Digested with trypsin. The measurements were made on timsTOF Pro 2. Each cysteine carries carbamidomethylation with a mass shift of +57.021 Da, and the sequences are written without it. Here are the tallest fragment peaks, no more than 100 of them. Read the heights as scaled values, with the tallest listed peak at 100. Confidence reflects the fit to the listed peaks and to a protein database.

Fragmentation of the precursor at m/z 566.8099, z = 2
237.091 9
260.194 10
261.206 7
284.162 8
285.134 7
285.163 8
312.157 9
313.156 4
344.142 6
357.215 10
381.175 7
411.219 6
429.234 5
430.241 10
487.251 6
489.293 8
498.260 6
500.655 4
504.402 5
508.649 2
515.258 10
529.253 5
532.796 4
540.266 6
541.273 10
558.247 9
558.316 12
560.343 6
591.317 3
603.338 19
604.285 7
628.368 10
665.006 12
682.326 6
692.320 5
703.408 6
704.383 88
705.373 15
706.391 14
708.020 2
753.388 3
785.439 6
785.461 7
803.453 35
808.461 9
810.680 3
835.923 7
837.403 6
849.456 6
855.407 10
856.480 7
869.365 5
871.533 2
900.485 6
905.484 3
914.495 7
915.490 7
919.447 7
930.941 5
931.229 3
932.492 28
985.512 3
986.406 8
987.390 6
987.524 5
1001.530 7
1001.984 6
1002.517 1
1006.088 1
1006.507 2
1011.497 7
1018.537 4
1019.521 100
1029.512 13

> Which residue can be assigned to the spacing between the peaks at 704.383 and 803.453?
The gap comes to 99.070. The residue that fits is valine (V), residue mass 99.068.

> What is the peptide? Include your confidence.
LSEVTVEN(+0.98)LK (90%)

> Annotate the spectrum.
y2 (260.19) | y5 (603.34) | y6 (704.38) | y7 (803.45) | y8 (932.49) | y9 (1019.52) | b4 (429.23) | y3-H2O (357.22) | y7-H2O (785.44) | y8-H2O (914.50) | y9-H2O (1001.53) | y9-NH3 (1002.52) | b3-H2O (312.16) | b4-H2O (411.22) | b8-H2O (855.41) | VEN(+0.98) internal (344.14)

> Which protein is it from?
Vegetative storage protein 1 (VSP1, O49195), residues 191 to 200; it is shared, with other genes numbering 1.

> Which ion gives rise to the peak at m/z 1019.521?
At m/z 1019.521: y9, corresponding to the last 9 residues (SEVTVENLK), charge 1+.

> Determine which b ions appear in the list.
b4.